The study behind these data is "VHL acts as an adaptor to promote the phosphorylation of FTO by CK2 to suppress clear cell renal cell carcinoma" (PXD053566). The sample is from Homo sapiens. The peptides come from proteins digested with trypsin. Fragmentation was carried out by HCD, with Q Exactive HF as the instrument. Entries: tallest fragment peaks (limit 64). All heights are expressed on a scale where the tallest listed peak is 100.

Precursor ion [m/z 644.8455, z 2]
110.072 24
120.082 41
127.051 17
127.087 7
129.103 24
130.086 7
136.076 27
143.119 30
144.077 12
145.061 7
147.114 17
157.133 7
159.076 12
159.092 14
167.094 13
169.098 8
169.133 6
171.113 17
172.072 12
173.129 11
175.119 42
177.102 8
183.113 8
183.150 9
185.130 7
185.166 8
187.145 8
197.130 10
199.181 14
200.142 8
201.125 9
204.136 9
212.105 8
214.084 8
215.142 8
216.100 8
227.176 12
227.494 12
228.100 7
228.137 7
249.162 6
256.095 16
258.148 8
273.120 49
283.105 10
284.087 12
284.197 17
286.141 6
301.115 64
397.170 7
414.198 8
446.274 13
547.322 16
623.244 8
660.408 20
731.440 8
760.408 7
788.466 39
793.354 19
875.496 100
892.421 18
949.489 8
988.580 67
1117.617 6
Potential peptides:
* [+57.0215]-NELSGALTGLTR, 0.70
* NE[+57.0215]LSGALTGLTR, 0.10
The doubt is over which residue is modified.
Neutral mass: 1287.676 Da
Assigned peaks for the leading candidate:
127.05 → int(SG-H2O)
143.12 → int(GL-CO)
144.08 → a1
145.06 → int(SG)
157.13 → int(AL-CO)
159.08 → int(TG)
171.11 → int(GL)
172.07 → b1
173.13 → int(LS-CO)
175.12 → y1
183.11 → int(LS-H2O)
185.13 → int(AL)
201.13 → int(LS)
216.10 → int(SGA)
273.12 → a2
283.11 → b2-H2O
284.09 → b2-NH3
301.12 → b2
397.17 → b3-NH3
414.20 → b3
446.27 → y4
547.32 → y5
660.41 → y6
731.44 → y7
788.47 → y8
875.50 → y9
988.58 → y10
1117.62 → y11